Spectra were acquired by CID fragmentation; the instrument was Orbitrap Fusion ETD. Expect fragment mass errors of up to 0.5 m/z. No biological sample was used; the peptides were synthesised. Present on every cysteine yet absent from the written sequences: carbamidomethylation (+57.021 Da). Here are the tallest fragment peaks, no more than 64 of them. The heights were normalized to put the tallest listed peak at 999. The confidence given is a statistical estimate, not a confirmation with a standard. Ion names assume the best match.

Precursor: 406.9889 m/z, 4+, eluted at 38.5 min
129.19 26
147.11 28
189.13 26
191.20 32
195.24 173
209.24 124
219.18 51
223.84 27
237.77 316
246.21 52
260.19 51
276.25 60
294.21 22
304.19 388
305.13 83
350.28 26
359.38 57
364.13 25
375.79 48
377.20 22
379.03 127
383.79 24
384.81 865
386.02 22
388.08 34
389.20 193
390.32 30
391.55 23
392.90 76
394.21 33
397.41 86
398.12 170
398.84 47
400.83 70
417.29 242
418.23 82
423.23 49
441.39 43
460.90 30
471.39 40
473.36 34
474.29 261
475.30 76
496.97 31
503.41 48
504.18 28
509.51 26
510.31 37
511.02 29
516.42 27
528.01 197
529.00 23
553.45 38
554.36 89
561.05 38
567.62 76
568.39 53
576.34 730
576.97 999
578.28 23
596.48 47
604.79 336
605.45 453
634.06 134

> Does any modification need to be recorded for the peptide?
No, nothing to report.

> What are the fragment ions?
ion	m/z
y1	147.11
b3 2+	209.24
b4 2+	237.77
y2	246.21
b2	304.19
y3	359.38
y10 3+	384.81
a3	389.20
b3	417.29
b3 13C	418.23
y4	473.36
b4	474.29
b4 13C	475.30
y9 2+	528.01
b5-NH3	554.36
y10 2+	576.34
y11 2+	604.79
b11 2+	634.06

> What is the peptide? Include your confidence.
1) RFLGPLHPSFNLVK - 0.99

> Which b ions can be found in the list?
b2, b3, b4 and b11.